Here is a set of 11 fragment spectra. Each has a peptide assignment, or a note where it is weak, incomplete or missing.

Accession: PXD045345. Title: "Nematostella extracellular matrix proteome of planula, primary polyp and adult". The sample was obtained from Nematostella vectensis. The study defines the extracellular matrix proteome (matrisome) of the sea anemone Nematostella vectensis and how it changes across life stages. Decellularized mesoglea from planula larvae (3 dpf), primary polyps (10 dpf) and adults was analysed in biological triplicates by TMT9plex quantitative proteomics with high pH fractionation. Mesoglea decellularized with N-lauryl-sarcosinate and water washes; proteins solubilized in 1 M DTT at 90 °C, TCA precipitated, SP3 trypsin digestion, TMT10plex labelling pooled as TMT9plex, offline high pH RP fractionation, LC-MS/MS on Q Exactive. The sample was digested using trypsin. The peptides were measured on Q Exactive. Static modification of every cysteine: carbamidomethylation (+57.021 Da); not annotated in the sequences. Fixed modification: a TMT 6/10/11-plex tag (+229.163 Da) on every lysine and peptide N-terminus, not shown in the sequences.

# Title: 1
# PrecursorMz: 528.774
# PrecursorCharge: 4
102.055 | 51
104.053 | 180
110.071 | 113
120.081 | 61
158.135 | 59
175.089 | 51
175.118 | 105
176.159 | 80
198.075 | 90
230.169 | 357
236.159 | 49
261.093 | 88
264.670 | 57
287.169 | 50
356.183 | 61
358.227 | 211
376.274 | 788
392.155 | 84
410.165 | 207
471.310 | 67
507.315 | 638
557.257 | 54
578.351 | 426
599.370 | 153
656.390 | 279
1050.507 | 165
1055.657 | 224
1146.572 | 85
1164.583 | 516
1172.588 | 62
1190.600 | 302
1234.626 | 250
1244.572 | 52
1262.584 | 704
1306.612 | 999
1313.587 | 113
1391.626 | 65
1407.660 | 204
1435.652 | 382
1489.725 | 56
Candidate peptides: no peptide assigned

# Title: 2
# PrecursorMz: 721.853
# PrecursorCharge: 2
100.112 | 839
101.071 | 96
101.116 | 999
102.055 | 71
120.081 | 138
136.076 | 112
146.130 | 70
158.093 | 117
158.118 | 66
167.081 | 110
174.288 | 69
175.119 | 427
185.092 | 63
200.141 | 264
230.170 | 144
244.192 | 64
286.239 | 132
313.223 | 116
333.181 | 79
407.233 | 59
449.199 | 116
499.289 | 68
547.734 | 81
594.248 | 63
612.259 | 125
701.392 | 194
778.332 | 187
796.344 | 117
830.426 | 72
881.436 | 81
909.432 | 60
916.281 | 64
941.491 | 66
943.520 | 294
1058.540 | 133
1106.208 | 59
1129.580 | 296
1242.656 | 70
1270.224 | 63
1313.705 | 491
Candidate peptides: unassigned

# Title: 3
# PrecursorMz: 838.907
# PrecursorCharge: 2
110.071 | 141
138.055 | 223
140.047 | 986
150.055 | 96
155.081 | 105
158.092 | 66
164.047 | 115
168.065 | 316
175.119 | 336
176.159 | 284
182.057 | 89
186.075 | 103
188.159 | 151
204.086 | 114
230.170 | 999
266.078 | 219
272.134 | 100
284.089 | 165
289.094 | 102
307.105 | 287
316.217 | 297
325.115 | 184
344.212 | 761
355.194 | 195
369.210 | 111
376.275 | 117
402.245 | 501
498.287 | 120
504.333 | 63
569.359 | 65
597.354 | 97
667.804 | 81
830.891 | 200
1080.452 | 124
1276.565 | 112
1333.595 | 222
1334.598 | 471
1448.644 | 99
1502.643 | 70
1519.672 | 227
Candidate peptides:
#1 NPGVGGCMGTDLNR, 0.90
Elemental formula: C64[13C]4H114N21[15N]O23S2 | Matched intensity: 40%
Fragment annotation: y1-NH3 at 158.092 | y1 at 175.119 | cleaved tag at 230.170 | y2-NH3 at 272.134 | a1 at 316.217 | b1 at 344.212 | y3 at 402.245 | b3 at 498.287 | a4 at 569.359 | b4 at 597.354 | y10 at 1080.452 | y13 at 1333.595

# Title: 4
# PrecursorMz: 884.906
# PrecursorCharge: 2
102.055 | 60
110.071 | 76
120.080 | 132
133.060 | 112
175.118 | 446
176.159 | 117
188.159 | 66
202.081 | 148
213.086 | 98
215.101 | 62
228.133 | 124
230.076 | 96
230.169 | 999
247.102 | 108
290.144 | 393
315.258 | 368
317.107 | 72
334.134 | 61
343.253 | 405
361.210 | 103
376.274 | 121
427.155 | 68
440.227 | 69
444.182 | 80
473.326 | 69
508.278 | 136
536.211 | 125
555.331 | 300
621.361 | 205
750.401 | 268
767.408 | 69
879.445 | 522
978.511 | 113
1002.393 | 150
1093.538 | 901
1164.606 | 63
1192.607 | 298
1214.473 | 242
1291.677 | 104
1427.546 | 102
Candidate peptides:
#1 LPDPDFGFDMDDR, 0.90
Elemental formula: C75[13C]4H114N17[15N]O26S | Matched intensity: 45%
Fragment annotation: F immonium at 120.080 | y1 at 175.118 | cleaved tag at 230.169 | y2 at 290.144 | a1 at 315.258 | b1 at 343.253 | y4 at 536.211 | b3 at 555.331 | b5 at 767.408 | y8 at 1002.393 | y10 at 1214.473

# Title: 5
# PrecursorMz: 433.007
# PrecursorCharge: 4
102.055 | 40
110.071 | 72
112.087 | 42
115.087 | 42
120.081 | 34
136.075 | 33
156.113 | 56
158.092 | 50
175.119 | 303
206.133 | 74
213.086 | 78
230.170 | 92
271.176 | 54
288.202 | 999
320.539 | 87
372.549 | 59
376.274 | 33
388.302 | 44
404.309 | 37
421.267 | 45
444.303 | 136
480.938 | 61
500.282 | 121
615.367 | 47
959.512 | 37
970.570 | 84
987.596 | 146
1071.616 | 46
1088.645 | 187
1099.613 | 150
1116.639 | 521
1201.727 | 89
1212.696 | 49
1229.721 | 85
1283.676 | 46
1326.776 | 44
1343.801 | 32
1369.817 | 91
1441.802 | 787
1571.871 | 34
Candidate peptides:
#1 RDKEEIPDIR, 0.90
Elemental formula: C69[13C]8H131N19[15N]2O23 | Matched intensity: 79%
Fragment annotation: E immonium at 102.055 | R-NH3 immonium at 112.087 | y1-NH3 at 158.092 | y1 at 175.119 | internal-PD at 213.086 | cleaved tag at 230.170 | y2-NH3 at 271.176 | y2 at 288.202 | b3-NH3 2+ at 421.267 | y4 at 500.282 | b6 2+ at 615.367 | b4-NH3 at 970.570 | b4 at 987.596 | a5 at 1088.645 | b5-NH3 at 1099.613 | b5 at 1116.639 | a6 at 1201.727 | b6-NH3 at 1212.696 | b6 at 1229.721 | b7 at 1326.776 | b8 at 1441.802

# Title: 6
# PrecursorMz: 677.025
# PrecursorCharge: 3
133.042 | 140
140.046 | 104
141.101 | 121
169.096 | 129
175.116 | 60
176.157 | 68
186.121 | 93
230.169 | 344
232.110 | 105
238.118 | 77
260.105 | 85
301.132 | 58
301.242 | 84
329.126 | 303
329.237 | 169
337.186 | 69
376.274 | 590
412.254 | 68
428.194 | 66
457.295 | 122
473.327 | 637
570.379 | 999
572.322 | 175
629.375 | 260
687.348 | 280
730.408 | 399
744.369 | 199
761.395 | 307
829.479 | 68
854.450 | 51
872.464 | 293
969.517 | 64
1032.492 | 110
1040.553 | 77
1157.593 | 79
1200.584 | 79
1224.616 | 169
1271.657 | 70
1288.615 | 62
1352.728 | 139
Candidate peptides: no confident match

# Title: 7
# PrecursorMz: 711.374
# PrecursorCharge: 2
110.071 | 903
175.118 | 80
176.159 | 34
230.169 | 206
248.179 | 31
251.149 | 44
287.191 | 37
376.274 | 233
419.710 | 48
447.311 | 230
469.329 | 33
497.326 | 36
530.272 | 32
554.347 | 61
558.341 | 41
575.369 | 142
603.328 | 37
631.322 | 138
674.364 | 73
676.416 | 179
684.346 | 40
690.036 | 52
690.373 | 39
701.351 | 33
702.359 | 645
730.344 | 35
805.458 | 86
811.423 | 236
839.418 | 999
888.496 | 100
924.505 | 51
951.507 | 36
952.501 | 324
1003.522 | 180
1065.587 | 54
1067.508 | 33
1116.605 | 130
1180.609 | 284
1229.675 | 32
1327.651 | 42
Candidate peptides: unidentified

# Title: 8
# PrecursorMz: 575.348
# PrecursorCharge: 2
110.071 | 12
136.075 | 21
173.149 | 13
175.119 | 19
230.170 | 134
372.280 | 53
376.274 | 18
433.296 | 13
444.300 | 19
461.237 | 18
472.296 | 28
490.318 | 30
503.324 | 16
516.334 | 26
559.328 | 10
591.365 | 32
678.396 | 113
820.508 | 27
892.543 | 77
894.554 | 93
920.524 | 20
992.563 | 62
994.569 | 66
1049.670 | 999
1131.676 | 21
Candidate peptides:
#1 LESSAGK, 0.50
#2 ELSGGTK, 0.10
#3 another sequence or form, 0.40
More than one peptide fits the precursor and some of the fragments.
Fragment annotation (first sequence): cleaved tag at 230.170 | y1 at 376.274 | y2 at 433.296 | a2 at 444.300 | b2 at 472.296 | b3 at 559.328 | y4 at 591.365 | y5 at 678.396

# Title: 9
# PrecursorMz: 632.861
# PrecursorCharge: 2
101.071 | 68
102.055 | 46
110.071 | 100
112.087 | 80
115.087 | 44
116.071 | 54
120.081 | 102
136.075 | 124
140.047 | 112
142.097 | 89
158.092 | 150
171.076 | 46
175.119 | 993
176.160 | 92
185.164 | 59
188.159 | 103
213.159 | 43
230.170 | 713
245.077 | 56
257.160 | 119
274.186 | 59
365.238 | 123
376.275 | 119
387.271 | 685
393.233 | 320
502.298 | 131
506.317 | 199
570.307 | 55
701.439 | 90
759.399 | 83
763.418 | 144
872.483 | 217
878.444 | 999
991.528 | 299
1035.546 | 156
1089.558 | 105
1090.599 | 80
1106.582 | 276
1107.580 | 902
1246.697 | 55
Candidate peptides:
#1 YLQEDLVR, 0.95
Elemental formula: C54[13C]4H94N13[15N]O17 | Matched intensity: 70%
Fragment annotation: Q immonium at 101.071 | E immonium at 102.055 | R-NH3 immonium at 112.087 | Y immonium at 136.075 | y1-NH3 at 158.092 | y1 at 175.119 | internal-LV-CO at 185.164 | internal-LV at 213.159 | cleaved tag at 230.170 | internal-ED at 245.077 | y2-NH3 at 257.160 | y2 at 274.186 | a1 at 365.238 | y3 at 387.271 | b1 at 393.233 | y4 at 502.298 | b2 at 506.317 | y6 at 759.399 | b4 at 763.418 | y7 at 872.483 | b5 at 878.444 | b6 at 991.528 | b7 at 1090.599

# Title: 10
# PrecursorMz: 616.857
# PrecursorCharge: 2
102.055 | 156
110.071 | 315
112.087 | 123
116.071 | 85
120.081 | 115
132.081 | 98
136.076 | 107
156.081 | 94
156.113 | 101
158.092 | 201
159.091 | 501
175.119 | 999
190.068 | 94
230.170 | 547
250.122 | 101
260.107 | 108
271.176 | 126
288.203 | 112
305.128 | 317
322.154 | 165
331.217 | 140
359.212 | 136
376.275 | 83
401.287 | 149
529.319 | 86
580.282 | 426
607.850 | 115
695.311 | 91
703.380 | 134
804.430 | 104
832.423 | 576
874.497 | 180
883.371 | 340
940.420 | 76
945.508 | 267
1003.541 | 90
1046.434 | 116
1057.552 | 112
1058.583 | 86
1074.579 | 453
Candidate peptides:
#1 EGLSSEILR, 0.85
#2 another sequence or form, 0.15
Elemental formula: C50[13C]4H94N13[15N]O18 | Matched intensity: 52%
Fragment annotation: E immonium at 102.055 | R-NH3 immonium at 112.087 | y1-NH3 at 158.092 | y1 at 175.119 | cleaved tag at 230.170 | y2-NH3 at 271.176 | y2 at 288.203 | a1 at 331.217 | b1 at 359.212 | y3 at 401.287 | b3 at 529.319 | prec-H2O 2+ at 607.850 | b5 at 703.380 | a6 at 804.430 | b6 at 832.423 | y8 at 874.497 | b7 at 945.508 | b8 at 1058.583

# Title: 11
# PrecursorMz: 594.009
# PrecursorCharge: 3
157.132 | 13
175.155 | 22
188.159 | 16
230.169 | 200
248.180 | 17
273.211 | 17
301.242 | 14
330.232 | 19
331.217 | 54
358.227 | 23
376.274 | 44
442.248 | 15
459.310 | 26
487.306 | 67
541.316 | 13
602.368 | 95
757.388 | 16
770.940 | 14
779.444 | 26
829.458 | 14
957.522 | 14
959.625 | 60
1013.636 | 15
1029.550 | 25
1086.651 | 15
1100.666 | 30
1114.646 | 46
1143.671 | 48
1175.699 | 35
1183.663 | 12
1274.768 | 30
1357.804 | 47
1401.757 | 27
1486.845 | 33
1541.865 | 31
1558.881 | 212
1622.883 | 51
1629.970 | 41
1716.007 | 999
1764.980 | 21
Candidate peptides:
#1 EM[Oxidation]VSEKPEK, 0.80
#2 another sequence or form, 0.20
Fragment annotation: cleaved tag at 230.169 | a1 at 331.217 | y1 at 376.274 | b2-CH4SO at 442.248 | y2-H2O at 487.306 | b3-CH4SO at 541.316 | y3 at 602.368 | b5-CH4SO at 757.388 | y4 at 959.625 | b6-CH4SO at 1114.646 | y6 at 1175.699 | y7 at 1274.768 | y8-CH4SO at 1357.804